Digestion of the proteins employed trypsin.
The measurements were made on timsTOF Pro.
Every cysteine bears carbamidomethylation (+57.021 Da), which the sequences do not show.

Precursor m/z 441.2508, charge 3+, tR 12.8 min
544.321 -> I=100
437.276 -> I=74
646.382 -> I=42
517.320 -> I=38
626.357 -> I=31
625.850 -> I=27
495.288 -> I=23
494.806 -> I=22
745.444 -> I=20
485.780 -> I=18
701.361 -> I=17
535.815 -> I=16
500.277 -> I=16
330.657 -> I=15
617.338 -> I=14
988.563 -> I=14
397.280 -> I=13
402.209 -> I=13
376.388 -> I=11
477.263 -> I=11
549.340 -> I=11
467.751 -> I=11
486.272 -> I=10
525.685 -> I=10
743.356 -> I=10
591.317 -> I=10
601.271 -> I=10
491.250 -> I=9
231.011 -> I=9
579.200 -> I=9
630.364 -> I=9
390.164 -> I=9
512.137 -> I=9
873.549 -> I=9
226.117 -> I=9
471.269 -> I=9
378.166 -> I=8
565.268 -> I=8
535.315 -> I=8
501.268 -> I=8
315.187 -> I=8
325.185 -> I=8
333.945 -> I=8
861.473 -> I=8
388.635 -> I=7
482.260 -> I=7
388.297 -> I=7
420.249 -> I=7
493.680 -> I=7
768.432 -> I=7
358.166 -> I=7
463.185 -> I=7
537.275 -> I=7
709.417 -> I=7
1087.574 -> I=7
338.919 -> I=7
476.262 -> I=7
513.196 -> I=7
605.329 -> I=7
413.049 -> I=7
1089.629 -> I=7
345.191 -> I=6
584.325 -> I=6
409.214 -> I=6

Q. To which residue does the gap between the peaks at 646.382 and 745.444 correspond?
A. Spacing 99.062 -> valine (V), residue mass 99.068.

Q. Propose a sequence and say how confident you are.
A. AYVDKVEELKK
Probability: 99%

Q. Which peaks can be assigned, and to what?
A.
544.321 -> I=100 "y(9)²⁺"
437.276 -> I=74 "y(7)²⁺"
646.382 -> I=42 "y(5)"
517.320 -> I=38 "none"
626.357 -> I=31 "y(10)²⁺ isotope"
625.850 -> I=27 "y(10)²⁺"
495.288 -> I=23 "none"
494.806 -> I=22 "none"
745.444 -> I=20 "y(6)"
485.780 -> I=18 "y(8)-H2O²⁺"
701.361 -> I=17 "none"
535.815 -> I=16 "y(9)-NH3²⁺"
500.277 -> I=16 "int. EELK"
330.657 -> I=15 "none"
617.338 -> I=14 "y(10)-NH3²⁺"
988.563 -> I=14 "y(8)"
397.280 -> I=13 "none"
402.209 -> I=13 "none"
376.388 -> I=11 "none"
477.263 -> I=11 "none"
549.340 -> I=11 "none"
467.751 -> I=11 "none"
486.272 -> I=10 "y(8)-NH3²⁺"
525.685 -> I=10 "none"
743.356 -> I=10 "none"
591.317 -> I=10 "none"
601.271 -> I=10 "none"
491.250 -> I=9 "none"
231.011 -> I=9 "none"
579.200 -> I=9 "none"
630.364 -> I=9 "none"
390.164 -> I=9 "none"
512.137 -> I=9 "none"
873.549 -> I=9 "y(7)"
226.117 -> I=9 "none"
471.269 -> I=9 "none"
378.166 -> I=8 "int. YVD"
565.268 -> I=8 "none"
535.315 -> I=8 "y(9)-H2O²⁺"
501.268 -> I=8 "none"
315.187 -> I=8 "none"
325.185 -> I=8 "none"
333.945 -> I=8 "none"
861.473 -> I=8 "none"
388.635 -> I=7 "none"
482.260 -> I=7 "none"
388.297 -> I=7 "y(3)"
420.249 -> I=7 "none"
493.680 -> I=7 "none"
768.432 -> I=7 "none"
358.166 -> I=7 "none"
463.185 -> I=7 "none"
537.275 -> I=7 "none"
709.417 -> I=7 "none"
1087.574 -> I=7 "none"
338.919 -> I=7 "none"
476.262 -> I=7 "none"
513.196 -> I=7 "none"
605.329 -> I=7 "none"
413.049 -> I=7 "none"
1089.629 -> I=7 "none"
345.191 -> I=6 "none"
584.325 -> I=6 "none"
409.214 -> I=6 "none"

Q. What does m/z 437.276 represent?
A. The ion y(7)²⁺ gives the peak at m/z 437.276; it corresponds to the last 7 residues (KVEELKK), charge 2+.

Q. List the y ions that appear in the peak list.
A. y3, y5, y6, y7, y8, y9 and y10.

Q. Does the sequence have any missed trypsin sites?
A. The peptide has 2, after K5 and K10.

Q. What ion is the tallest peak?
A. What appears at m/z 544.321 is y(9)²⁺, namely the last 9 residues (VDKVEELKK), charge 2+.